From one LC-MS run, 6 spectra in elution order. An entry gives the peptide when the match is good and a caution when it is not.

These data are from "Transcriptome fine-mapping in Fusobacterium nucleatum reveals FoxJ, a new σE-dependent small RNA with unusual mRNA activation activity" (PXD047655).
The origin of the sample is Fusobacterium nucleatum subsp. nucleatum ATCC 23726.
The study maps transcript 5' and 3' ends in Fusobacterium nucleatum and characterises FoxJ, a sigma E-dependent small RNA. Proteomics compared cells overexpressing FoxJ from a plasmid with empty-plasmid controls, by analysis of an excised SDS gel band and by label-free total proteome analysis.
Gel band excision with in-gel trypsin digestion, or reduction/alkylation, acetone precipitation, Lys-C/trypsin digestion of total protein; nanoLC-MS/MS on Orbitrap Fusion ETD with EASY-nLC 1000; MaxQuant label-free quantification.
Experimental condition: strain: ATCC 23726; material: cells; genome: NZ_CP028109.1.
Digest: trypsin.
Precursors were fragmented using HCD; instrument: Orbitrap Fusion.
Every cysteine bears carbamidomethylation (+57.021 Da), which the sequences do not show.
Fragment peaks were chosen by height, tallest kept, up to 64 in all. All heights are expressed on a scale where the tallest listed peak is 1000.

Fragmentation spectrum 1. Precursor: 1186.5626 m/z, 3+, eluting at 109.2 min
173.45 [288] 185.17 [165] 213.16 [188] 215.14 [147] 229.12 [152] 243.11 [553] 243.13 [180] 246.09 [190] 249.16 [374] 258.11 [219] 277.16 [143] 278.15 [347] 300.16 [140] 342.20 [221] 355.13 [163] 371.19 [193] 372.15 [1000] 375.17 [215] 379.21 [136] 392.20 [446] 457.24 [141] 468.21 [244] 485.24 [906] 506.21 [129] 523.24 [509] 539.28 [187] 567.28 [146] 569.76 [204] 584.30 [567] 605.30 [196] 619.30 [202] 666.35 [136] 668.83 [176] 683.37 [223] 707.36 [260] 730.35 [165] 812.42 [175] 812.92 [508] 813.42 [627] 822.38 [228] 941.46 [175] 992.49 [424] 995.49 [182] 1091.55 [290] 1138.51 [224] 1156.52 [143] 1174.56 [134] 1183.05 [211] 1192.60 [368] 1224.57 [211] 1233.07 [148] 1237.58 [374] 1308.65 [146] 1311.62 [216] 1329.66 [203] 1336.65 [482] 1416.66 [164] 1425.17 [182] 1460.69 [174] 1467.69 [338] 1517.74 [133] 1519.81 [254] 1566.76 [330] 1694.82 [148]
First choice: YIEENFGREVVMVGASTGTDAHTVGIDAIMNMK with an M+2 precursor (prob. 90%)
Chemical formula: C152H243N41O51S3
Measured neutral mass: 3556.666 Da (M+2 peak)
Peaks accounted for:
173.45 [288] [unknown] 185.17 [165] [unknown] 213.16 [188] [unknown] 215.14 [147] [internal IE-CO] 229.12 [152] [internal EV] 243.11 [553] [unknown] 243.13 [180] [internal IE] 246.09 [190] [internal MN] 249.16 [374] [a2] 258.11 [219] [unknown] 277.16 [143] [b2] 278.15 [347] [y2] 300.16 [140] [internal IDA] 342.20 [221] [unknown] 355.13 [163] [unknown] 371.19 [193] [unknown] 372.15 [1000] [unknown] 375.17 [215] [y3-NH3] 379.21 [136] [unknown] 392.20 [446] [y3] 457.24 [141] [unknown] 468.21 [244] [unknown] 485.24 [906] [unknown] 506.21 [129] [y4-NH3] 523.24 [509] [y4] 539.28 [187] [unknown] 567.28 [146] [unknown] 569.76 [204] [b9(2+)] 584.30 [567] [unknown] 605.30 [196] [unknown] 619.30 [202] [b10(2+)] 666.35 [136] [unknown] 668.83 [176] [b11(2+)] 683.37 [223] [unknown] 707.36 [260] [y6] 730.35 [165] [unknown] 812.42 [175] [unknown] 812.92 [508] [unknown] 813.42 [627] [unknown] 822.38 [228] [y7] 941.46 [175] [unknown] 992.49 [424] [y9] 995.49 [182] [unknown] 1091.55 [290] [y10] 1138.51 [224] [b9] 1156.52 [143] [unknown] 1174.56 [134] [unknown] 1183.05 [211] [unknown] 1192.60 [368] [y11] 1224.57 [211] [b23-NH3(2+)] 1233.07 [148] [b23(2+)] 1237.58 [374] [b10] 1308.65 [146] [a11] 1311.62 [216] [unknown] 1329.66 [203] [y12] 1336.65 [482] [b11] 1416.66 [164] [b27-NH3(2+)] 1425.17 [182] [b27(2+)] 1460.69 [174] [b28(2+)] 1467.69 [338] [b12] 1517.74 [133] [unknown] 1519.81 [254] [unknown] 1566.76 [330] [b13] 1694.82 [148] [b15]

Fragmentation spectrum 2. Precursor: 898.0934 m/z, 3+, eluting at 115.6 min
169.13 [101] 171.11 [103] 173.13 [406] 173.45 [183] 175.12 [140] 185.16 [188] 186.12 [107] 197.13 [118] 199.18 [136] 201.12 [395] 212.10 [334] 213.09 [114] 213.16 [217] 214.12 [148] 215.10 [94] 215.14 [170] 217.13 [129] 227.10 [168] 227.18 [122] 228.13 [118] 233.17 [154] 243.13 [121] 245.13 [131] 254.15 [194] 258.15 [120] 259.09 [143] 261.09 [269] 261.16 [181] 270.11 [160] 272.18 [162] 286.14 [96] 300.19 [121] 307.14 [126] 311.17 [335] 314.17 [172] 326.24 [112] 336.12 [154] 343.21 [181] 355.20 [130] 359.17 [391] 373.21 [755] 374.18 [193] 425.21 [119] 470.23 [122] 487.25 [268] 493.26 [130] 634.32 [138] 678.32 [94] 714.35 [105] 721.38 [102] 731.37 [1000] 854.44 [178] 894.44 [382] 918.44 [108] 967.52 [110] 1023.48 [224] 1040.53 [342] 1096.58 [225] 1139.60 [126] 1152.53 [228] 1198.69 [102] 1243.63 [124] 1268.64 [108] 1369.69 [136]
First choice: SIVNPNVFGYYDGLEEYPFNPEK with an M+1 precursor (prob. 80%); SIVN[Deamidated]PNVFGYYDGLEEYPFNPEK (prob. 5%); SIVNPN[Deamidated]VFGYYDGLEEYPFNPEK (prob. 5%)
The extra dalton could be deamidation or an isotope peak.
Measured neutral mass: 2691.258 Da (M+1 peak)
Peaks accounted for, taking the likeliest candidate:
169.13 [101] [unknown] 171.11 [103] [unknown] 173.13 [406] [a2] 173.45 [183] [unknown] 175.12 [140] [unknown] 185.16 [188] [unknown] 186.12 [107] [unknown] 197.13 [118] [unknown] 199.18 [136] [unknown] 201.12 [395] [b2] 212.10 [334] [unknown] 213.09 [114] [unknown] 213.16 [217] [unknown] 214.12 [148] [unknown] 215.10 [94] [unknown] 215.14 [170] [unknown] 217.13 [129] [unknown] 227.10 [168] [unknown] 227.18 [122] [unknown] 228.13 [118] [unknown] 233.17 [154] [unknown] 243.13 [121] [unknown] 245.13 [131] [unknown] 254.15 [194] [unknown] 258.15 [120] [y2-H2O] 259.09 [143] [unknown] 261.09 [269] [unknown] 261.16 [181] [unknown] 270.11 [160] [unknown] 272.18 [162] [unknown] 286.14 [96] [internal DGL] 300.19 [121] [b3] 307.14 [126] [unknown] 311.17 [335] [internal VNP] 314.17 [172] [unknown] 326.24 [112] [unknown] 336.12 [154] [internal YDG] 343.21 [181] [unknown] 355.20 [130] [y3-H2O] 359.17 [391] [internal PFN] 373.21 [755] [y3] 374.18 [193] [unknown] 425.21 [119] [internal VNPN] 470.23 [122] [y4-NH3] 487.25 [268] [y4] 493.26 [130] [unknown] 634.32 [138] [y5] 678.32 [94] [internal PNVFGY] 714.35 [105] [y6-NH3] 721.38 [102] [unknown] 731.37 [1000] [y6] 854.44 [178] [b8-NH3] 894.44 [382] [y7] 918.44 [108] [unknown] 967.52 [110] [unknown] 1023.48 [224] [y8] 1040.53 [342] [unknown] 1096.58 [225] [unknown] 1139.60 [126] [unknown] 1152.53 [228] [y9] 1198.69 [102] [unknown] 1243.63 [124] [unknown] 1268.64 [108] [unknown] 1369.69 [136] [unknown]

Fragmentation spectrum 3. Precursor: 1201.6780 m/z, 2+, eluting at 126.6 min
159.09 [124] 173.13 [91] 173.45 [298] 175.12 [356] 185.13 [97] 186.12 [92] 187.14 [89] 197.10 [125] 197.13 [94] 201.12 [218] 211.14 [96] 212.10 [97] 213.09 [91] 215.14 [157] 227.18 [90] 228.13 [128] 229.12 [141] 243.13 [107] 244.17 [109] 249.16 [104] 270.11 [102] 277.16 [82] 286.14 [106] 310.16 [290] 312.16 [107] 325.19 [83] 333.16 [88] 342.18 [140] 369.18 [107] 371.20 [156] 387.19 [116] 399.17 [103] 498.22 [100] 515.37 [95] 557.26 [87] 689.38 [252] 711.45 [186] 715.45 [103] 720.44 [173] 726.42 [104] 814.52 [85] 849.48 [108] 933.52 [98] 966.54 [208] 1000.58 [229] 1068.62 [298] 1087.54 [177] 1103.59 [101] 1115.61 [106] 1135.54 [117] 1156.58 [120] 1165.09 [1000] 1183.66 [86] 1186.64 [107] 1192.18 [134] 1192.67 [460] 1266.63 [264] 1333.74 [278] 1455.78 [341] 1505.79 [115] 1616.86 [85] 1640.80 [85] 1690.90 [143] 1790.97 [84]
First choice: GRVVSLVGKGDEIIEEALFLTR with an M+1 precursor (prob. 90%)
Chemical formula: C107H181N29O33
Measured neutral mass: 2401.341 Da (M+1 peak)
Peaks accounted for:
159.09 [124] [unknown] 173.13 [91] [unknown] 173.45 [298] [unknown] 175.12 [356] [y1] 185.13 [97] [unknown] 186.12 [92] [unknown] 187.14 [89] [unknown] 197.10 [125] [b2-NH3] 197.13 [94] [unknown] 201.12 [218] [unknown] 211.14 [96] [unknown] 212.10 [97] [unknown] 213.09 [91] [unknown] 215.14 [157] [unknown] 227.18 [90] [unknown] 228.13 [128] [unknown] 229.12 [141] [unknown] 243.13 [107] [unknown] 244.17 [109] [unknown] 249.16 [104] [unknown] 270.11 [102] [unknown] 277.16 [82] [unknown] 286.14 [106] [unknown] 310.16 [290] [unknown] 312.16 [107] [unknown] 325.19 [83] [unknown] 333.16 [88] [unknown] 342.18 [140] [unknown] 369.18 [107] [unknown] 371.20 [156] [unknown] 387.19 [116] [unknown] 399.17 [103] [unknown] 498.22 [100] [unknown] 515.37 [95] [unknown] 557.26 [87] [unknown] 689.38 [252] [unknown] 711.45 [186] [b7] 715.45 [103] [unknown] 720.44 [173] [y6] 726.42 [104] [unknown] 814.52 [85] [unknown] 849.48 [108] [y7] 933.52 [98] [b18(2+)] 966.54 [208] [unknown] 1000.58 [229] [unknown] 1068.62 [298] [b11] 1087.54 [177] [unknown] 1103.59 [101] [unknown] 1115.61 [106] [unknown] 1135.54 [117] [unknown] 1156.58 [120] [unknown] 1165.09 [1000] [unknown] 1183.66 [86] [unknown] 1186.64 [107] [unknown] 1192.18 [134] [precursor-H2O(2+)] 1192.67 [460] [precursor-NH3(2+)] 1266.63 [264] [unknown] 1333.74 [278] [y11] 1455.78 [341] [unknown] 1505.79 [115] [y13] 1616.86 [85] [y14-NH3] 1640.80 [85] [unknown] 1690.90 [143] [y15] 1790.97 [84] [unknown]

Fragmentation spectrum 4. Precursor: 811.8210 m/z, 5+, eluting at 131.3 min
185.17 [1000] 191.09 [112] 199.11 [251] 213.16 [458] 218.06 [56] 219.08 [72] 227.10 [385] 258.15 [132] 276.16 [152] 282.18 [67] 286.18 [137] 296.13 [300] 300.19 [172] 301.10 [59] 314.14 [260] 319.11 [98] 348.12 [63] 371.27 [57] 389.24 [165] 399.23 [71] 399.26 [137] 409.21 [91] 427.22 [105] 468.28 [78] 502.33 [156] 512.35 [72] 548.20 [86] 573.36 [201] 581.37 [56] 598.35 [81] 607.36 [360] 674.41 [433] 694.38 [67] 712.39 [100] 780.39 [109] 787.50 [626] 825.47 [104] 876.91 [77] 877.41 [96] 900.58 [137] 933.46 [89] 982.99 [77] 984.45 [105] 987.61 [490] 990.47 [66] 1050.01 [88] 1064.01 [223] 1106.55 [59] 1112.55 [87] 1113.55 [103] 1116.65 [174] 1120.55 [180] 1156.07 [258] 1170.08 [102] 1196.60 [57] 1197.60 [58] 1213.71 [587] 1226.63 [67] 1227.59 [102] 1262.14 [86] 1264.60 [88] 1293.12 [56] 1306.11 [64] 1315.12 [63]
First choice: IVSMEEAISHVKDGMTVHIGGFIACGTPESIITALIEK with an M+1 precursor (prob. 90%)
Chemical formula: C178H293N45O56S3
Measured neutral mass: 4054.069 Da (M+1 peak)
Peaks accounted for:
185.17 [1000] [a2] 191.09 [112] [internal SM-CO] 199.11 [251] [internal TP] 213.16 [458] [b2] 218.06 [56] [internal CG] 219.08 [72] [internal SM] 227.10 [385] [internal PE] 258.15 [132] [y2-H2O] 276.16 [152] [y2] 282.18 [67] [b3-H2O] 286.18 [137] [internal ITA] 296.13 [300] [internal PES-H2O] 300.19 [172] [b3] 301.10 [59] [internal CGT-H2O] 314.14 [260] [internal PES] 319.11 [98] [internal CGT] 348.12 [63] [internal SME] 371.27 [57] [unknown] 389.24 [165] [y3] 399.23 [71] [unknown] 399.26 [137] [internal IITA] 409.21 [91] [unknown] 427.22 [105] [internal PESI] 468.28 [78] [unknown] 502.33 [156] [y4] 512.35 [72] [unknown] 548.20 [86] [unknown] 573.36 [201] [y5] 581.37 [56] [unknown] 598.35 [81] [y11-H2O(2+)] 607.36 [360] [y11(2+)] 674.41 [433] [y6] 694.38 [67] [unknown] 712.39 [100] [unknown] 780.39 [109] [b22(3+)] 787.50 [626] [y7] 825.47 [104] [unknown] 876.91 [77] [unknown] 877.41 [96] [unknown] 900.58 [137] [y8] 933.46 [89] [unknown] 982.99 [77] [b18(2+)] 984.45 [105] [unknown] 987.61 [490] [y9] 990.47 [66] [unknown] 1050.01 [88] [unknown] 1064.01 [223] [unknown] 1106.55 [59] [unknown] 1112.55 [87] [unknown] 1113.55 [103] [unknown] 1116.65 [174] [y10] 1120.55 [180] [unknown] 1156.07 [258] [unknown] 1170.08 [102] [b22(2+)] 1196.60 [57] [b11] 1197.60 [58] [b11 M+1] 1213.71 [587] [y11] 1226.63 [67] [b23(2+)] 1227.59 [102] [unknown] 1262.14 [86] [b24(2+)] 1264.60 [88] [unknown] 1293.12 [56] [unknown] 1306.11 [64] [unknown] 1315.12 [63] [unknown]

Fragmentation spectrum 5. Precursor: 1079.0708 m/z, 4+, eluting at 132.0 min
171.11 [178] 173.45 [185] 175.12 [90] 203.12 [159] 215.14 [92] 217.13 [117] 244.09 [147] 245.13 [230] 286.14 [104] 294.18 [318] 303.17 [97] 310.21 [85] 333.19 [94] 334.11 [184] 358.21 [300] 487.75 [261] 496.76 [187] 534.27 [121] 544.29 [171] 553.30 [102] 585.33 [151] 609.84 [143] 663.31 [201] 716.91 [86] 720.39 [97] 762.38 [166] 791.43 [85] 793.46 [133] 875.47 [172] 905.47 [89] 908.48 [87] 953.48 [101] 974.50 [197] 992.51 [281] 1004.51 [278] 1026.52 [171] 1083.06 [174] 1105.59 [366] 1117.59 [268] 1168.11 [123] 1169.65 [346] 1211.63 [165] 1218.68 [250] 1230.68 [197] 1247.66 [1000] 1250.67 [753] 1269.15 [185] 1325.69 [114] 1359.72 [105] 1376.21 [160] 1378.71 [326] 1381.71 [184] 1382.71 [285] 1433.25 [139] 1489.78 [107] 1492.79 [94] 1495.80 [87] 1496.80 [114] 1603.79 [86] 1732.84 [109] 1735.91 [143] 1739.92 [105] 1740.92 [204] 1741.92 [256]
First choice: MVPPVPSIEANSLLITLDSGILFDVDKYDVRPEAEEVLK with an M+1 precursor (prob. 35%); MVPPVPSIEAN[Deamidated]SLLITLDSGILFDVDKYDVRPEAEEVLK (prob. 25%); something unlisted (prob. 40%)
The extra dalton could be deamidation or an isotope peak.
Measured neutral mass: 4312.254 Da (M+1 peak)
Peaks accounted for, taking the likeliest candidate:
171.11 [178] [unknown] 173.45 [185] [unknown] 175.12 [90] [unknown] 203.12 [159] [a2] 215.14 [92] [unknown] 217.13 [117] [unknown] 244.09 [147] [unknown] 245.13 [230] [unknown] 286.14 [104] [unknown] 294.18 [318] [unknown] 303.17 [97] [unknown] 310.21 [85] [unknown] 333.19 [94] [unknown] 334.11 [184] [unknown] 358.21 [300] [unknown] 487.75 [261] [unknown] 496.76 [187] [unknown] 534.27 [121] [unknown] 544.29 [171] [unknown] 553.30 [102] [unknown] 585.33 [151] [y10(2+)] 609.84 [143] [unknown] 663.31 [201] [unknown] 716.91 [86] [unknown] 720.39 [97] [unknown] 762.38 [166] [unknown] 791.43 [85] [unknown] 793.46 [133] [unknown] 875.47 [172] [unknown] 905.47 [89] [unknown] 908.48 [87] [unknown] 953.48 [101] [unknown] 974.50 [197] [unknown] 992.51 [281] [unknown] 1004.51 [278] [unknown] 1026.52 [171] [y17(2+)] 1083.06 [174] [y18(2+)] 1105.59 [366] [unknown] 1117.59 [268] [unknown] 1168.11 [123] [y20(2+)] 1169.65 [346] [y10] 1211.63 [165] [y21(2+)] 1218.68 [250] [unknown] 1230.68 [197] [unknown] 1247.66 [1000] [unknown] 1250.67 [753] [unknown] 1269.15 [185] [y22(2+)] 1325.69 [114] [y23(2+)] 1359.72 [105] [unknown] 1376.21 [160] [y24(2+)] 1378.71 [326] [unknown] 1381.71 [184] [unknown] 1382.71 [285] [unknown] 1433.25 [139] [unknown] 1489.78 [107] [unknown] 1492.79 [94] [unknown] 1495.80 [87] [unknown] 1496.80 [114] [unknown] 1603.79 [86] [unknown] 1732.84 [109] [unknown] 1735.91 [143] [unknown] 1739.92 [105] [b32-NH3(2+)] 1740.92 [204] [unknown] 1741.92 [256] [unknown]

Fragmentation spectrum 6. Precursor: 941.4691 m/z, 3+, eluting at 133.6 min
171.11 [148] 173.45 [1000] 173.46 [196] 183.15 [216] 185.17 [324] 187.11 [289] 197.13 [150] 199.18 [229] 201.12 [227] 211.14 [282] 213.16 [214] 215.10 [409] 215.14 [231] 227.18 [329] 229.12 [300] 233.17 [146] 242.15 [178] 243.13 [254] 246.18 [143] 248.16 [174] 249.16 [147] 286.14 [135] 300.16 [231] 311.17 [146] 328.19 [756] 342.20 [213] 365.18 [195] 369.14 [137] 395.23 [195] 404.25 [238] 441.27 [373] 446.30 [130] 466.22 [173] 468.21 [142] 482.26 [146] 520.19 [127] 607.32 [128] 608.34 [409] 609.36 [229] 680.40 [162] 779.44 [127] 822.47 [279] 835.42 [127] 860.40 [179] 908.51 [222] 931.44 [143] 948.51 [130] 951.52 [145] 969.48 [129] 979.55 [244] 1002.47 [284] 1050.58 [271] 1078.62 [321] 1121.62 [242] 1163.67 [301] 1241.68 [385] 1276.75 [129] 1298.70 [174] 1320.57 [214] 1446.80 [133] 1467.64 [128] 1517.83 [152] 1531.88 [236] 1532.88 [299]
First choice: IPCFDLNAACTGFIYGLEVAYSLVK with an M+1 precursor (prob. 99%)
Chemical formula: C130H197N29O37S2
Measured neutral mass: 2821.385 Da (M+1 peak)
Peaks accounted for:
171.11 [148] [unknown] 173.45 [1000] [unknown] 173.46 [196] [unknown] 183.15 [216] [a2] 185.17 [324] [unknown] 187.11 [289] [unknown] 197.13 [150] [unknown] 199.18 [229] [unknown] 201.12 [227] [unknown] 211.14 [282] [b2] 213.16 [214] [unknown] 215.10 [409] [unknown] 215.14 [231] [y4-NH3(2+)] 227.18 [329] [unknown] 229.12 [300] [unknown] 233.17 [146] [unknown] 242.15 [178] [unknown] 243.13 [254] [unknown] 246.18 [143] [y2] 248.16 [174] [unknown] 249.16 [147] [unknown] 286.14 [135] [unknown] 300.16 [231] [internal GLE] 311.17 [146] [unknown] 328.19 [756] [unknown] 342.20 [213] [internal LEV] 365.18 [195] [unknown] 369.14 [137] [unknown] 395.23 [195] [unknown] 404.25 [238] [unknown] 441.27 [373] [unknown] 446.30 [130] [y4] 466.22 [173] [unknown] 468.21 [142] [unknown] 482.26 [146] [unknown] 520.19 [127] [internal PCFD] 607.32 [128] [unknown] 608.34 [409] [unknown] 609.36 [229] [y5] 680.40 [162] [y6] 779.44 [127] [unknown] 822.47 [279] [unknown] 835.42 [127] [unknown] 860.40 [179] [b7] 908.51 [222] [y8] 931.44 [143] [b8] 948.51 [130] [unknown] 951.52 [145] [unknown] 969.48 [129] [unknown] 979.55 [244] [unknown] 1002.47 [284] [b9] 1050.58 [271] [unknown] 1078.62 [321] [y10] 1121.62 [242] [unknown] 1163.67 [301] [unknown] 1241.68 [385] [y11] 1276.75 [129] [unknown] 1298.70 [174] [unknown] 1320.57 [214] [b12] 1446.80 [133] [unknown] 1467.64 [128] [b13] 1517.83 [152] [unknown] 1531.88 [236] [unknown] 1532.88 [299] [unknown]